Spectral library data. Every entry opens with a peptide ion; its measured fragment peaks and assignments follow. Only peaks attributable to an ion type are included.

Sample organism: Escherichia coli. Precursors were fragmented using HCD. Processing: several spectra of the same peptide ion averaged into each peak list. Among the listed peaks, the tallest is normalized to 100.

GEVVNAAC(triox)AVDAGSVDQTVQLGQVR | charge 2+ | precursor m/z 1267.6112
(459.2677,100) <y4>
(1572.8027,87) <y15>
(700.4111,86) <y6>
(1386.7355,71) <y13>
(1143.6166,58) <y10>
(1457.7760,52) <y14>
(572.3524,48) <y5>
(1671.8665,46) <y16>
(175.1191,45) <y1>
(1028.5873,38) <y9>
(799.4837,29) <y7>
(641.3262,26) <b7>
(900.5285,26) <y8>
(274.1877,26) <y2>
(624.3012,26) <b7-NH3>
(1329.7140,23) <y12>
(187.0717,23) <b2>
(1242.6910,23) <y11>
(408.1185,21) <int(NAAC(triox))>
(1742.9022,19) <y17>
(570.2914,18) <b6>
(257.1245,15) <int(NAA)>
(863.3549,15) <b9>
(385.2100,15) <b4>
(553.2593,15) <b6-NH3>
(402.2468,14) <y3>
(792.3206,12) <b8>
(356.1937,11) <int(VNAA)>
Confidence: 0.99